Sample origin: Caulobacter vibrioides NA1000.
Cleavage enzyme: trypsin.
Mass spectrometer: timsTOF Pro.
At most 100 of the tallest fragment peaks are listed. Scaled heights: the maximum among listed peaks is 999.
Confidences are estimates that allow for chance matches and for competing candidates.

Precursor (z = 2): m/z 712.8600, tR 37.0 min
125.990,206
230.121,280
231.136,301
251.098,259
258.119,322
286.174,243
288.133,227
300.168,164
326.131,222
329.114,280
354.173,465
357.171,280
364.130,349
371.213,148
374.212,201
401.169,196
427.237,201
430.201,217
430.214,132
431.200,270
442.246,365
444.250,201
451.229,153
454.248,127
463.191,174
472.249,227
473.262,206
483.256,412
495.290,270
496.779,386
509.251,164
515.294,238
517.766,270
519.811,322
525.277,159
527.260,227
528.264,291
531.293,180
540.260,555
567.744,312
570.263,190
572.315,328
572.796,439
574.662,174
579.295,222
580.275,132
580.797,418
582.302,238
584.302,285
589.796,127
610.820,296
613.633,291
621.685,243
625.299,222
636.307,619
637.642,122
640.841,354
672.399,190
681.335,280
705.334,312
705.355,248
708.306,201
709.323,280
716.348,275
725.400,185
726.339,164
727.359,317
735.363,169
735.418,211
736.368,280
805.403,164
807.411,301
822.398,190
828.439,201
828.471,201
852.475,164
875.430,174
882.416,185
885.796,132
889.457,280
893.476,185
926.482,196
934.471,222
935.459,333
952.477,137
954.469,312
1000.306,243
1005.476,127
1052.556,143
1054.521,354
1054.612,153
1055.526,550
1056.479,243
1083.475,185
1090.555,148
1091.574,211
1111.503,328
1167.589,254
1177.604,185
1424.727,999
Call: WALTAGVQDHVVE [99%]
Molecular formula: C64H97N17O20 | Mass error: -2.9 ppm | Species: Caulobacter vibrioides | Termini: one end was not made by the enzyme | Order not shown by the fragments: W1-A2, G6-V7, Q8-D9, V12-E13
Ion assignments: b2 (258.119), internal ALT (286.174), b3 (371.213), internal DHVV (451.229), b4-H2O (454.248), b4 (472.249), y4 (483.256), b5-H2O (525.277), b10 2+ (540.260), y5-H2O (580.275), b11-H2O 2+ (580.797), b6-H2O (582.302), y11 2+ (584.302), b11 2+ (589.796), y12-H2O 2+ (610.820), y6-NH3 (709.323), y6 (726.339), y7-H2O (807.411), y8 (882.416), y9-H2O (935.459), y10 (1054.521), y11 (1167.589)